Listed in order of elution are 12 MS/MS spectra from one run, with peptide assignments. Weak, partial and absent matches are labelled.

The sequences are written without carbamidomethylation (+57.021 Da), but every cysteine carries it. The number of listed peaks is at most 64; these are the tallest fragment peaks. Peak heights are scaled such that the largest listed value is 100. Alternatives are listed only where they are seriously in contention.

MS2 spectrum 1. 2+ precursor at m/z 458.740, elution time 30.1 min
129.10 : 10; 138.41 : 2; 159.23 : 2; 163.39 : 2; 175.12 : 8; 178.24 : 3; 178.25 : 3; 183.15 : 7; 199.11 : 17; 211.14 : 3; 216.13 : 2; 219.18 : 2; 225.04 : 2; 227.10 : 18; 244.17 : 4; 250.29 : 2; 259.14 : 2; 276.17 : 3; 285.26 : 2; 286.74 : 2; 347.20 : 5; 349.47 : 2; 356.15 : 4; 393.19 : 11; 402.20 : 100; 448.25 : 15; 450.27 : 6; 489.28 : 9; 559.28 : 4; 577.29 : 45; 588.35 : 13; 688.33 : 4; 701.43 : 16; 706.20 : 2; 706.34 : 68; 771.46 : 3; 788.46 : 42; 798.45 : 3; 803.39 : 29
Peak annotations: [(175.12, "y1"), (183.15, "a2"), (199.11, "PE-CO internal"), (211.14, "b2"), (227.10, "PE internal"), (259.14, "y2-NH3"), (276.17, "y2"), (347.20, "y3"), (356.15, "PEE internal"), (393.19, "y7-H2O^2"), (402.20, "y7^2"), (448.25, "y4"), (559.28, "y5-H2O"), (577.29, "y5"), (688.33, "y6-H2O"), (706.34, "y6"), (803.39, "y7")]
Ranking:
1) LPEETATR (prob. 99%)
PTMs: none
Chemical formula: C38H65N11O15
Species: Caenorhabditis elegans

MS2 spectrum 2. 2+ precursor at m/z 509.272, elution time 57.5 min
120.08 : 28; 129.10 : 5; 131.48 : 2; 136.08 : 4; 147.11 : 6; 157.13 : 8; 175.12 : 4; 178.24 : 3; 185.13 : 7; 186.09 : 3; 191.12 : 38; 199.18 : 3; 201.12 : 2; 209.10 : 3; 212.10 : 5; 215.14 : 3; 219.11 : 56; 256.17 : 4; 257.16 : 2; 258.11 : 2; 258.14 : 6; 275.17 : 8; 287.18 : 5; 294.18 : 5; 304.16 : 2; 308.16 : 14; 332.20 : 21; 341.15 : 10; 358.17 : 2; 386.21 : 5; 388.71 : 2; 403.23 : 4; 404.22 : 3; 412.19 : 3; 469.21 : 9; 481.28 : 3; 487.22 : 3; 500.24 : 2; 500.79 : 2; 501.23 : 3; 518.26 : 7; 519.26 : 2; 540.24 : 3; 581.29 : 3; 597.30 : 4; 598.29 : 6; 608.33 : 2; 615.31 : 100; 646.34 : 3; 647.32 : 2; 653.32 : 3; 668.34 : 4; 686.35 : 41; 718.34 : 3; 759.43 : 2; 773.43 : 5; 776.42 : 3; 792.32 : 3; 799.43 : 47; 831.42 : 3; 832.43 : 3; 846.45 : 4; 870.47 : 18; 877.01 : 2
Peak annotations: [(120.08, "Imm-F"), (129.10, "y1-H2O"), (147.11, "y1"), (157.13, "AL-CO internal"), (185.13, "AL internal"), (191.12, "a2"), (212.10, "PN internal"), (219.11, "b2"), (256.17, "ALA internal"), (257.16, "y2-H2O"), (258.11, "EQ internal"), (258.14, "y2-NH3"), (275.17, "y2"), (308.16, "y5^2"), (332.20, "b3"), (341.15, "PNE internal"), (386.21, "y3-H2O"), (403.23, "b4"), (404.22, "y3"), (469.21, "PNEQ internal"), (500.24, "y4-H2O"), (501.23, "y4-NH3"), (518.26, "y4"), (597.30, "b6-NH3"), (598.29, "y5-NH3"), (615.31, "y5"), (668.34, "y6-H2O"), (686.35, "y6"), (799.43, "y7"), (870.47, "y8")]
Ranking:
1) FALAPNEQK (prob. 99%)
PTMs: none
Chemical formula: C46H72N12O14

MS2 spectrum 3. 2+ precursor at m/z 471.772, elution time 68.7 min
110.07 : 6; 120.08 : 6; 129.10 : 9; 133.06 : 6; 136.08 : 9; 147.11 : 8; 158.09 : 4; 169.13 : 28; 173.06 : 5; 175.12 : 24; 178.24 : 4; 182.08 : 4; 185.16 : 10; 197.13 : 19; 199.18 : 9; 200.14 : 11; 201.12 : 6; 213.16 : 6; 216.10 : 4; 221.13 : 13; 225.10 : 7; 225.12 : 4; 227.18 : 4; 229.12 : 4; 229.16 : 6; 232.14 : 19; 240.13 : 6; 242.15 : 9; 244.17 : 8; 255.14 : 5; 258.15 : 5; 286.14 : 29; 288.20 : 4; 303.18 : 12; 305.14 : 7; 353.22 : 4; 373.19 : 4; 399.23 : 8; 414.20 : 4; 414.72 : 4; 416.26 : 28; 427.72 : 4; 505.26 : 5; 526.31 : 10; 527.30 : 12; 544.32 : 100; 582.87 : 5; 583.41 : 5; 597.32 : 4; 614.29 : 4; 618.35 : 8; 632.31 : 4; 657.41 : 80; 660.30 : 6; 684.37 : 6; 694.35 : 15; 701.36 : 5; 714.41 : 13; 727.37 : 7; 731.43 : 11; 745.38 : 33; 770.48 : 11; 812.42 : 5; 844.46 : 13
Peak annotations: [(158.09, "y1-NH3"), (173.06, "b2"), (175.12, "y1"), (199.18, "II-CO internal"), (201.12, "DI-CO internal"), (227.18, "II internal"), (229.12, "DI internal"), (242.15, "IQ internal"), (258.15, "a3"), (286.14, "b3"), (303.18, "y2"), (416.26, "y3"), (526.31, "y4-H2O"), (527.30, "y4-NH3"), (544.32, "y4"), (657.41, "y5"), (770.48, "y6")]
Ranking:
1) GDIIQIQR (prob. 99%)
PTMs: none
Chemical formula: C40H71N13O13
Species: Caenorhabditis elegans

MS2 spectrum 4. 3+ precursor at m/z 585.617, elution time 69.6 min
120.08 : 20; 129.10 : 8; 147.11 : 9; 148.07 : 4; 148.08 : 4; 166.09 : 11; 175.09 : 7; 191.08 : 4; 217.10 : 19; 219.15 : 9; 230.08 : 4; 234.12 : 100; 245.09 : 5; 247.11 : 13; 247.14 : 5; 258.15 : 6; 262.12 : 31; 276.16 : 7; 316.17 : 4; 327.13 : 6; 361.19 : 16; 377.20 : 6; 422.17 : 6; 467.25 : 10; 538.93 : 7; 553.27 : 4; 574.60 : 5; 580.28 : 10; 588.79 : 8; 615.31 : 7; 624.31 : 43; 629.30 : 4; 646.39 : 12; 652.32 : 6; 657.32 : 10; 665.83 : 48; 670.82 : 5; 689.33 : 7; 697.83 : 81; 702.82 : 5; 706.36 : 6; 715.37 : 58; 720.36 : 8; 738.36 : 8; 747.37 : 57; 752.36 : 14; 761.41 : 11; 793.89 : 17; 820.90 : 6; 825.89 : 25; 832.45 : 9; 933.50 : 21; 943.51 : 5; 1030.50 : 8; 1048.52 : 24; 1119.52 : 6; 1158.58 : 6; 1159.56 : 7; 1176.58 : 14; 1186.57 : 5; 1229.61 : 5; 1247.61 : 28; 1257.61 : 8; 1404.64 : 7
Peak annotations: [(120.08, "Imm-F"), (129.10, "y1-H2O"), (147.11, "y1"), (219.15, "FV-CO internal"), (234.12, "a2"), (245.09, "b2-NH3"), (247.11, "VM[Oxidation] internal"), (247.14, "FV internal"), (258.15, "y2-H2O"), (262.12, "b2"), (276.16, "y2"), (361.19, "b3"), (377.20, "y3"), (467.25, "y8^2"), (580.28, "y10-NH3^2"), (588.79, "y10^2"), (615.31, "y11-H2O^2"), (624.31, "y11^2"), (646.39, "y5"), (665.83, "y12-CH4SO^2"), (689.33, "y12-NH3^2"), (697.83, "y12^2"), (715.37, "y13-CH4SO^2"), (738.36, "y13-H2O^2"), (747.37, "y13^2"), (761.41, "y6"), (820.90, "y14^2"), (832.45, "y7"), (933.50, "y8"), (1048.52, "y9"), (1158.58, "y10-H2O"), (1159.56, "y10-NH3"), (1176.58, "y10"), (1229.61, "y11-H2O"), (1247.61, "y11")]
Ranking:
1) NFVM[Oxidation]AQDTADRLTEK (prob. 99%)
PTMs: oxidation on M4
Chemical formula: C73H119N21O27S
Species: Caenorhabditis elegans

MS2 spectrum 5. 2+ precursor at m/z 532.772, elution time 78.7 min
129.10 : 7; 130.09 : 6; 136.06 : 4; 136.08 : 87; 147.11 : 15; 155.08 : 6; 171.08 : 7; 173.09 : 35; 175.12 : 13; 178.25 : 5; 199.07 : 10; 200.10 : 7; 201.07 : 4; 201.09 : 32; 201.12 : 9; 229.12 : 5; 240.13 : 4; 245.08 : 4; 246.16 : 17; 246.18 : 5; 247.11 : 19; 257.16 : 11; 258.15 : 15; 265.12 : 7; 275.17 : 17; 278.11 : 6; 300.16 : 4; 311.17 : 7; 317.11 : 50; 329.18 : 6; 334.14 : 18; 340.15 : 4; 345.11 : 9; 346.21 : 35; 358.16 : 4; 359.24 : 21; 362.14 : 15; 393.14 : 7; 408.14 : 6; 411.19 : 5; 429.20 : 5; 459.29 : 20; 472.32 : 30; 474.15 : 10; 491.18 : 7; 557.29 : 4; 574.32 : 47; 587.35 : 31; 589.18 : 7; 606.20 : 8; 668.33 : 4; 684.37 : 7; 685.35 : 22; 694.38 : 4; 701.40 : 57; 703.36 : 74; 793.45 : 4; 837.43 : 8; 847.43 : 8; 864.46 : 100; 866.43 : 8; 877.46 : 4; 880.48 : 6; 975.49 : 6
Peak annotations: [(136.08, "Imm-Y"), (173.09, "a2"), (175.12, "y1"), (201.09, "b2"), (201.12, "DL-CO internal"), (229.12, "DL internal"), (246.16, "y2"), (278.11, "YN internal"), (359.24, "y3"), (393.14, "YND internal"), (472.32, "y4"), (587.35, "y5"), (684.37, "y6-NH3"), (701.40, "y6"), (847.43, "y7-NH3"), (864.46, "y7"), (975.49, "y8-H2O")]
Ranking:
1) AEYNDLLAR (prob. 99%)
PTMs: none
Chemical formula: C46H73N13O16
Species: Caenorhabditis elegans

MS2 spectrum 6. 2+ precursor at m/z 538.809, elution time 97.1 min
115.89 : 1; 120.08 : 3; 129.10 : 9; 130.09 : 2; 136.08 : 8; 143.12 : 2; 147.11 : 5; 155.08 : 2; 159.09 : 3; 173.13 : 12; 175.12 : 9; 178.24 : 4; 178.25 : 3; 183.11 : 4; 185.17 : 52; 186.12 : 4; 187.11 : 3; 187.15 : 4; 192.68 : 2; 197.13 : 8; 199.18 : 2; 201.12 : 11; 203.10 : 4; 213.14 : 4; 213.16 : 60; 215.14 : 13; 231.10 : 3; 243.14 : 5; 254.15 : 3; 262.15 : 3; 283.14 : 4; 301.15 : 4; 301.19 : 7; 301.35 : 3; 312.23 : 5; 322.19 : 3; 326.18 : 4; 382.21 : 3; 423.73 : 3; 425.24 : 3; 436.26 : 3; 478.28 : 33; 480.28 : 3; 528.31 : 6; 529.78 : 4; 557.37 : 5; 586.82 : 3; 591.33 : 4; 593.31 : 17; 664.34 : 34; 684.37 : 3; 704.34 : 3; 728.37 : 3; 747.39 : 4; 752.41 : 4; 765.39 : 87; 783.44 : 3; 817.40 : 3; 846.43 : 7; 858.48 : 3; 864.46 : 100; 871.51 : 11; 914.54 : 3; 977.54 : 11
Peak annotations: [(120.08, "Imm-F"), (173.13, "VT-CO internal"), (175.12, "y1"), (183.11, "VT-H2O internal"), (185.17, "a2"), (201.12, "VT internal"), (213.16, "b2"), (312.23, "b3"), (322.19, "y2"), (423.73, "y8-H2O^2"), (478.28, "y4"), (593.31, "y5"), (664.34, "y6"), (765.39, "y7"), (864.46, "y8"), (977.54, "y9")]
Ranking:
1) VLVTADGVFR (prob. 99%)
PTMs: none
Chemical formula: C49H81N13O14
Species: Caenorhabditis elegans

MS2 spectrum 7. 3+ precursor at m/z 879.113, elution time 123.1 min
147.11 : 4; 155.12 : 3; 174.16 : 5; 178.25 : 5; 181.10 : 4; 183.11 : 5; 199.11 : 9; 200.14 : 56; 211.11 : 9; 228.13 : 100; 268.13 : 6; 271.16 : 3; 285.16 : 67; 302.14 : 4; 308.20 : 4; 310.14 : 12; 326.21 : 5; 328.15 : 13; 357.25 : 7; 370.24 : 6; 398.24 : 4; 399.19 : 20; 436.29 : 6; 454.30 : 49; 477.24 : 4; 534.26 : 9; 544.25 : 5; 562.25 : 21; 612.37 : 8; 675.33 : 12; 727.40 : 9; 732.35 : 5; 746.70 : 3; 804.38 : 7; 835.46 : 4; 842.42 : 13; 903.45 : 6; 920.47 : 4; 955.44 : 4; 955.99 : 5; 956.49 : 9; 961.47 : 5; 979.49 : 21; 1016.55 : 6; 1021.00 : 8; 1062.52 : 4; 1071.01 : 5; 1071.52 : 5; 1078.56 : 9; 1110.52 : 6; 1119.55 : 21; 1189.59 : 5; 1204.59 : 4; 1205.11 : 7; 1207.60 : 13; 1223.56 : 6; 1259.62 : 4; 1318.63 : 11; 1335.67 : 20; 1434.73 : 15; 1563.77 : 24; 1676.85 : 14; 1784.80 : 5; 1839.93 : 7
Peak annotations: [(147.11, "y1"), (181.10, "PT-H2O internal"), (199.11, "PT internal"), (200.14, "a2"), (211.11, "b2-NH3"), (228.13, "b2"), (268.13, "b3-NH3"), (285.16, "b3"), (302.14, "TEA internal"), (308.20, "PPI internal"), (310.14, "PTE-H2O internal"), (328.15, "PTE internal"), (357.25, "y3"), (370.24, "a4"), (398.24, "b4"), (399.19, "PTEA internal"), (436.29, "y4-H2O"), (454.30, "y4"), (562.25, "PTEAY internal"), (612.37, "y6"), (675.33, "PTEAYI internal"), (727.40, "y7"), (842.42, "y8"), (920.47, "y16^2"), (955.99, "y17^2"), (961.47, "y9-H2O"), (979.49, "y9"), (1062.52, "y19-NH3^2"), (1071.01, "y19^2"), (1078.56, "y10"), (1119.55, "y20^2"), (1189.59, "y11-H2O"), (1204.59, "y22^2"), (1207.60, "y11"), (1318.63, "y12-NH3"), (1335.67, "y12"), (1434.73, "y13"), (1563.77, "y14"), (1676.85, "y15"), (1839.93, "y16")]
Ranking:
1) NIGLPTEAYIEVQEVHDDGTPPIK (prob. 99%)
PTMs: none
Chemical formula: C117H183N29O40
Species: Caenorhabditis elegans

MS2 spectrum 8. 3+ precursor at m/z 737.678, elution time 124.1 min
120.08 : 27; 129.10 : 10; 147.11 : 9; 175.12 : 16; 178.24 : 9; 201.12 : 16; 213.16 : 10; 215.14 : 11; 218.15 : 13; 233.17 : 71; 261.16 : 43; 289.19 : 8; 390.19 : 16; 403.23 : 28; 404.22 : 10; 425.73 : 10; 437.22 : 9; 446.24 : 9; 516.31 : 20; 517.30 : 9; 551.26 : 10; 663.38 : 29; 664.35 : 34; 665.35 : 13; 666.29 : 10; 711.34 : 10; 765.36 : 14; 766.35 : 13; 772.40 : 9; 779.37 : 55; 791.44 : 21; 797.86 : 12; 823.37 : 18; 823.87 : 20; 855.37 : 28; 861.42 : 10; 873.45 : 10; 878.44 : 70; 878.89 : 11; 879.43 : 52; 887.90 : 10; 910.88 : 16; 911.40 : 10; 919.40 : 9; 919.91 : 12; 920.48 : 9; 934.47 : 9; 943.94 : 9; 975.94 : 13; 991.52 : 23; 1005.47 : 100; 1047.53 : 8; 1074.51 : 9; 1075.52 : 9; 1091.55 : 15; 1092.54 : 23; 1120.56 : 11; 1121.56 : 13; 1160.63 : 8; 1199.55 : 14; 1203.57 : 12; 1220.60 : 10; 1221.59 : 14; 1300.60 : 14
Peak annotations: [(120.08, "Imm-F"), (175.12, "y1"), (233.17, "a2"), (261.16, "b2"), (390.19, "y7^2"), (446.24, "y4"), (779.37, "y7"), (797.86, "y14^2"), (823.37, "y15-CH4SO^2"), (823.87, "y15-CH4SO^2 isotope"), (855.37, "y15^2"), (910.88, "y16-NH3^2"), (919.40, "y16^2"), (943.94, "y17-CH4SO^2"), (975.94, "y17^2"), (1005.47, "y9"), (1199.55, "y11"), (1300.60, "y12")]
Ranking:
1) LFLQDFM[Oxidation]TGHPEDAFAAER (prob. 99%)
PTMs: oxidation on M7
Chemical formula: C99H143N25O31S
Species: Caenorhabditis elegans
Likely also present: LGEHNIDVLEGNEQFINAAK/3 at m/z 737.71, with y1 147.11, y2 218.15, y3 289.19, y4 403.23, b5 551.26, y6 663.38, y7 791.44, b8 878.44, b9 991.52, y10 1091.55, b10 1120.56, y11 1220.60

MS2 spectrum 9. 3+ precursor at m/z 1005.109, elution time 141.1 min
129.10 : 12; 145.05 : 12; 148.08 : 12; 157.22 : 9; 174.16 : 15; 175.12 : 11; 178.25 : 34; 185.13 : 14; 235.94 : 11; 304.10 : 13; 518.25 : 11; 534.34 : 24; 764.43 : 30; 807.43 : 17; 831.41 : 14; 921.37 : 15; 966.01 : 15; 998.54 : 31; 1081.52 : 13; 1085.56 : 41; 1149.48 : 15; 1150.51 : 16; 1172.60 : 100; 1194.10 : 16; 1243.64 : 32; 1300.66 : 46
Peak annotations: [(175.12, "y1"), (185.13, "b2"), (534.34, "y4"), (764.43, "y6"), (921.37, "b8"), (998.54, "y8"), (1085.56, "y9"), (1149.48, "b10"), (1172.60, "y10"), (1243.64, "y11"), (1300.66, "y12")]
Ranking:
1) IAACFDNEEVGSDSAM[Oxidation]GASSSFTEFVLR (prob. 90%)
PTMs: oxidation on M16
Chemical formula: C127H193N33O48S2
Species: Caenorhabditis elegans

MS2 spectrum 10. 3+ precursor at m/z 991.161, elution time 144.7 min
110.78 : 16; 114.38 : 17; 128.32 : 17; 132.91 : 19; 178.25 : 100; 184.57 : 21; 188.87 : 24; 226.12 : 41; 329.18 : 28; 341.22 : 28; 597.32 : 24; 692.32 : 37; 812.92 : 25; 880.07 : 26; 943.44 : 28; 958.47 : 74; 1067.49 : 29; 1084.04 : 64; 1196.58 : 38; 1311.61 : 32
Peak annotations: [(692.32, "b6"), (958.47, "y8"), (1084.04, "y18^2"), (1196.58, "y10"), (1311.61, "y11")]
Ranking:
1) EASLQYIPQLQEFLDTHPNLTEEQK (prob. 60%)

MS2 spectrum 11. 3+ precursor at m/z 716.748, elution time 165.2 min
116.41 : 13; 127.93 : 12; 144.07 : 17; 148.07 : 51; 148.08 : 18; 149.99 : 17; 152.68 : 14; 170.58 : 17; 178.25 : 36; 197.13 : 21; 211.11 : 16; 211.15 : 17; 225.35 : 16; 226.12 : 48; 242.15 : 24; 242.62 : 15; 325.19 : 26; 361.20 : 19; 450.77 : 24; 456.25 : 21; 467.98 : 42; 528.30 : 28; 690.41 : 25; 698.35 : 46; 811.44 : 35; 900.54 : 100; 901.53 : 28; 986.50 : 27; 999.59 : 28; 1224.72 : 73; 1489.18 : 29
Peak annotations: [(450.77, "y8^2"), (456.25, "b4"), (690.41, "y6"), (698.35, "b6"), (811.44, "b7"), (900.54, "y8"), (999.59, "y9"), (1224.72, "y11")]
Ranking:
1) DVQLQNIIPQVPLSTLLEK (prob. 90%)
PTMs: none
Chemical formula: C97H166N24O30
Species: Caenorhabditis elegans

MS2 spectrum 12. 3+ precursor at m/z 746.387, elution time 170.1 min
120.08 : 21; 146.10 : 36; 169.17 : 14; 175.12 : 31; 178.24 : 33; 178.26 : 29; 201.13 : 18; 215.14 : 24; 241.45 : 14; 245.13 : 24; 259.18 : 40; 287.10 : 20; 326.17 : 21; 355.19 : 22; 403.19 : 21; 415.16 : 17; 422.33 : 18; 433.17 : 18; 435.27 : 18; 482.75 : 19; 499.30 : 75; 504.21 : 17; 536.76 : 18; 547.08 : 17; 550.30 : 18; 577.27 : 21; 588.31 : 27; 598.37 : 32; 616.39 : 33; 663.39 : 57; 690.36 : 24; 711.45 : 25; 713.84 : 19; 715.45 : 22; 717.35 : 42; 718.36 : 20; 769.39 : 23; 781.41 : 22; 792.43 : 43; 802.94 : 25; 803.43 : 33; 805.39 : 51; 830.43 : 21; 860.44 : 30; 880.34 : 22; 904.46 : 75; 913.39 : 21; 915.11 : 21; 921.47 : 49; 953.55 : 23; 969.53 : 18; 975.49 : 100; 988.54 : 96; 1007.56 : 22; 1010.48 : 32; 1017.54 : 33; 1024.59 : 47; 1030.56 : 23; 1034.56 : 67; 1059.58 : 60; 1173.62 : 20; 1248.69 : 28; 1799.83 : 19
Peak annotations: [(120.08, "Imm-F"), (175.12, "y1"), (201.13, "a2"), (435.27, "y3"), (550.30, "y4"), (663.39, "y5"), (792.43, "y6"), (921.47, "y7"), (1034.56, "y8"), (1248.69, "y10")]
Ranking:
1) IDYQNQVQTLLEEIDFLR (prob. 90%)
PTMs: none
Chemical formula: C100H157N25O33
Species: Caenorhabditis elegans

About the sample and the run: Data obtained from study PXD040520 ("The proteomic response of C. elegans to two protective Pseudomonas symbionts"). Organism: Caenorhabditis elegans. The study asks how two protective Pseudomonas isolates from the natural C. elegans microbiota change the host proteome. Wild-type worms were raised on peptone-free medium plates with lawns of P. lurida MYb11, P. fluorescens MYb115 or the control E. coli OP50, and were harvested as young adults, with four biological replicates per diet. Experimental condition: material: whole body; genotype: wild type; treatment: Escherichia coli OP50 (control); time: 12 h post L4 (young adult); medium: peptone-free medium plates. Enzyme used for proteolysis: trypsin. Instrument: Orbitrap Fusion Lumos (fragmentation by HCD).